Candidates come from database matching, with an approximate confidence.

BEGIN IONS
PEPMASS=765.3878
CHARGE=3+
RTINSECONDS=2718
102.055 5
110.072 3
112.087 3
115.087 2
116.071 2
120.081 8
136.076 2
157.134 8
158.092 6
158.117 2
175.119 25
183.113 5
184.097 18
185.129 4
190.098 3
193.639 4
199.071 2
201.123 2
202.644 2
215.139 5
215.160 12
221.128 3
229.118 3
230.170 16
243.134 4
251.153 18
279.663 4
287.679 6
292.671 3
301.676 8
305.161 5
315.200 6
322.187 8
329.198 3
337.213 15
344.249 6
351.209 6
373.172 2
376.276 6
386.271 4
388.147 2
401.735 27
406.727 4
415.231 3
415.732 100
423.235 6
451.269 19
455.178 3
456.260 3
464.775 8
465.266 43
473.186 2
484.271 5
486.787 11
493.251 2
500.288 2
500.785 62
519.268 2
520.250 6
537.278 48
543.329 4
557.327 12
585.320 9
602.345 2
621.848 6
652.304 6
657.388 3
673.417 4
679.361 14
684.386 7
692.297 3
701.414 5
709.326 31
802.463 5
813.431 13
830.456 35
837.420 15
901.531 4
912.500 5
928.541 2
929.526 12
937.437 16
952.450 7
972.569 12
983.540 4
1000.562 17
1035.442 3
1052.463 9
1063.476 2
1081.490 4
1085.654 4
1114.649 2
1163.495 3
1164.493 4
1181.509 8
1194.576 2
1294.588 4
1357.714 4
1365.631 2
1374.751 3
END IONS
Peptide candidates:
#1 (tmt)-RDTVEVALEDK(succ)GDNTFR - probable
Modifications: a TMT 6/10/11-plex tag on the N-terminus and succinylation on K11
Precursor mass error: +1.2 ppm
Bond coverage: 16 of 16
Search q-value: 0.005
From protein: Filamin-C (Flnc, Q8VHX6)
Position in protein: 422-438
Protein's organism: Mus musculus
Observed mass: 2293.142 Da
Order not shown by the fragments: none
Annotated peaks: 102.055 = Imm-E; 112.087 = Imm-R-NH3; 120.081 = Imm-F; 157.134 = internal AL-CO; 158.092 = y1-NH3; 175.119 = y1; 183.113 = internal TV-H2O; 185.129 = internal AL; 193.639 = b1 2+; 201.123 = internal TV; 215.139 = internal LE-CO; 229.118 = internal VE; 230.170 = whole tag; 243.134 = internal LE; 251.153 = b2 2+; 292.671 = b3-H2O 2+; 301.676 = b3 2+; 305.161 = y2-NH3; 322.187 = y2; 351.209 = b4 2+; 386.271 = b1; 388.147 = internal GDNT; 406.727 = b5-H2O 2+; 415.732 = b5 2+; 423.235 = y3; 455.178 = internal EDK(succ)-H2O; 456.260 = b6-H2O 2+; 465.266 = b6 2+; 473.186 = internal EDK(succ); 484.271 = b2-NH3; 500.785 = b7 2+; 519.268 = y4-H2O; 520.250 = y4-NH3; 537.278 = y4; 557.327 = b8 2+; 585.320 = b3-NH3; 602.345 = b3; 621.848 = b9 2+; 652.304 = y5; 673.417 = a4; 679.361 = b10 2+; 684.386 = b4-NH3; 692.297 = y6-NH3; 701.414 = b4; 709.326 = y6; 802.463 = a5; 813.431 = b5-NH3; 830.456 = b5; 901.531 = a6; 912.500 = b6-NH3; 929.526 = b6; 937.437 = y7; 972.569 = a7; 983.540 = b7-NH3; 1000.562 = b7; 1035.442 = y8-NH3; 1052.463 = y8; 1163.495 = y9-H2O; 1164.493 = y9-H2O 13C; 1181.509 = y9; 1294.588 = y10; 1357.714 = b10; 1365.631 = y11

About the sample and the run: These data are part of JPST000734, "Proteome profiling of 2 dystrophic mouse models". The sample was prepared from Mus musculus. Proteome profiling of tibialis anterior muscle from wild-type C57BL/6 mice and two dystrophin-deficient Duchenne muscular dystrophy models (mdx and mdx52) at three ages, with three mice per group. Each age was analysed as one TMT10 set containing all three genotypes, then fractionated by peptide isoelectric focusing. Proteins were subjected to digestion with trypsin. Fragmentation: HCD; instrument: Q Exactive.